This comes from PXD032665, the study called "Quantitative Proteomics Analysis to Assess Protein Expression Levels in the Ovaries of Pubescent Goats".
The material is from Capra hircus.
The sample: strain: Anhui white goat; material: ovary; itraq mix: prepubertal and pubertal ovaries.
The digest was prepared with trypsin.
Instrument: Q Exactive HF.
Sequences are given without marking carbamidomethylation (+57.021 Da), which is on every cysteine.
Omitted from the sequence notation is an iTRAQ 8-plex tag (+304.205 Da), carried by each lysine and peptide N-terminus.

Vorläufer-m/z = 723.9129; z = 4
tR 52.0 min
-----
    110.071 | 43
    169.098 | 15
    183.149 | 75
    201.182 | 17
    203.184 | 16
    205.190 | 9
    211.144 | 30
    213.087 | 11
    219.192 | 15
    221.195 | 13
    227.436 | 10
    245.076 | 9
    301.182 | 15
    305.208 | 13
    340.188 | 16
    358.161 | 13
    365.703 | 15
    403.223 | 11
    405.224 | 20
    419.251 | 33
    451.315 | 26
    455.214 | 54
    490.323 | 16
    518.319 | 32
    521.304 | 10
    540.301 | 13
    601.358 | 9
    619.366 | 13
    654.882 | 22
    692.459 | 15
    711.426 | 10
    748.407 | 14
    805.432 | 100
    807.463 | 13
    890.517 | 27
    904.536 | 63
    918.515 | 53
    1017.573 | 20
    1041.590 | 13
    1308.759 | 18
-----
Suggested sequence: NVTEGLVPIEDIPAVHPDLQK
Estimated confidence: confident
Lower-ranked matches: none found
Elemental formula: C116[13C]14H214N32[15N]2O39; Calculated mass: 2891.6218 Da; Precursor error: +0.2 ppm; Precursor neutral mass: 2891.622 Da
Fragment matches: y1 +K = 451.315; y3 +LQ = 692.459; y5 +PD = 904.536; y6 +H = 1041.590; y6++ = 521.304; y9 +PAV = 1308.759; y9++ = 654.882; y10++ +I = 711.426; b1 +N = 419.251; b2 +V = 518.319; b3 +T = 619.366; b4 +E = 748.407; b5 +G = 805.432; b6 +L = 918.515; b7 +V = 1017.573; b3-H2O = 601.358; a2 = 490.323; a6 = 890.517; internal-PA = 169.098; internal-PI-CO = 183.149; internal-PI = 211.144; internal-PD = 213.087; internal-ED = 245.076; internal-IED = 358.161; internal-PAVH = 405.224; internal-PIED = 455.214; imm(H) = 110.071